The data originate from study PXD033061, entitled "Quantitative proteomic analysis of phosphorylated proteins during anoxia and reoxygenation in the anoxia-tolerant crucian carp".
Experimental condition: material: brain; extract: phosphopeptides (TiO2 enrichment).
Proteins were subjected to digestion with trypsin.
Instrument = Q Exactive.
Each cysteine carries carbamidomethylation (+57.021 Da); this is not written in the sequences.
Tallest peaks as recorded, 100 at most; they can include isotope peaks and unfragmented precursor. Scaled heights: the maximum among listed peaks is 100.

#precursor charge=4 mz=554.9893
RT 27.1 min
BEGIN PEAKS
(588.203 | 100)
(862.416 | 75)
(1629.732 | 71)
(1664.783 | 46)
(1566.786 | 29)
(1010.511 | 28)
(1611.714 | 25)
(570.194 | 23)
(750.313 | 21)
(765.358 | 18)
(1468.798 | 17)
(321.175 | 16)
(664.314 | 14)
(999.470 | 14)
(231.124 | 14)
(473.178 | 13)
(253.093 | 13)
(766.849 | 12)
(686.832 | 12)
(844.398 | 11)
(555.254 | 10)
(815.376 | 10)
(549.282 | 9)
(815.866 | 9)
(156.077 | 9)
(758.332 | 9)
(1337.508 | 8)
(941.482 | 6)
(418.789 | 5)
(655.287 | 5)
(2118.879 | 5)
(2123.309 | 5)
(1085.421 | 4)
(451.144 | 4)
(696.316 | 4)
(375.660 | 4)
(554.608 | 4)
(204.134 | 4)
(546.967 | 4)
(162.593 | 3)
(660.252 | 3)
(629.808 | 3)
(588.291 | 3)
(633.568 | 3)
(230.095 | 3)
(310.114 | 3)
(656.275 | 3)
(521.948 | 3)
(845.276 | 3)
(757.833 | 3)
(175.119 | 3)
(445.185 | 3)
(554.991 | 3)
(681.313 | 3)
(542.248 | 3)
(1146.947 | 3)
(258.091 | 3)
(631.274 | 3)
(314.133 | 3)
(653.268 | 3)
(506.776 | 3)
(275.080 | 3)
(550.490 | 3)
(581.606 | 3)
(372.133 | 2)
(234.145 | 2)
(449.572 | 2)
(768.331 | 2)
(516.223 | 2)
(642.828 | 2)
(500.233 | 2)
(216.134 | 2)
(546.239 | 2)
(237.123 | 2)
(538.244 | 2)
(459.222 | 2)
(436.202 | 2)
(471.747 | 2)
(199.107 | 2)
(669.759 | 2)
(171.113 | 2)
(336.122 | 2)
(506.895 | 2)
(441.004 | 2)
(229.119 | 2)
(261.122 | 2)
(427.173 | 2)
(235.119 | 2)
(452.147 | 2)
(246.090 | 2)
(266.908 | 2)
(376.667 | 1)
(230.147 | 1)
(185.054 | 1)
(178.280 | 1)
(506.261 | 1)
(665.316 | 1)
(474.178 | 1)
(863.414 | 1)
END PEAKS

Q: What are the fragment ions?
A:
234.145: y(2) +SK
321.175: y(3) +S
436.202: y(4) +D
549.282: y(5) +L
664.314: y(6) +D
765.358: y(7) +T
862.416: y(8) +P
999.470: y(9) +H
500.233: y(9)++
629.808: y(11)++ +MK
686.832: y(12)++ +N
766.849: y(13)++ +C
1629.732: y(14) +P
815.376: y(14)++
253.093: b(2) +HN(deam)
310.114: b(3) +G
473.178: b(4) +Y
588.203: b(5) +D
845.276: b(7) +PC
216.134: y(2)-H2O
844.398: y(8)-H2O
757.833: y(13)-H2O++
758.332: y(13)-NH3++
1611.714: y(14)-H2O
570.194: b(5)-H2O
1337.508: b(11)-H2O
669.759: b(11)-NH3++
445.185: a(4)
550.490: parent-H2O++++
554.991: parent++++
171.113: int(PT-CO)
199.107: int(PT)
229.119: int(DL)
230.095: int(PC-CO)
235.119: int(HP)
246.090: int(NM)
258.091: int(PC)
275.080: int(CN)
314.133: int(PTD)
372.133: int(PCN)
451.144: int(N(deam)GYD)
542.248: int(PTDLD)
768.331: int(PCNMKH)
452.147: int(N(deam)GYD) isotope
474.178: b(4) isotope
665.316: y(6) isotope
863.414: y(8) isotope

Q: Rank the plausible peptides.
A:
1) HN(deam)GYDPCNMKHPTDLDSSK: very high, 98%

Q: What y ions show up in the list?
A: y2, y3, y4, y5, y6, y7, y8, y9, y11, y12, y13 and y14.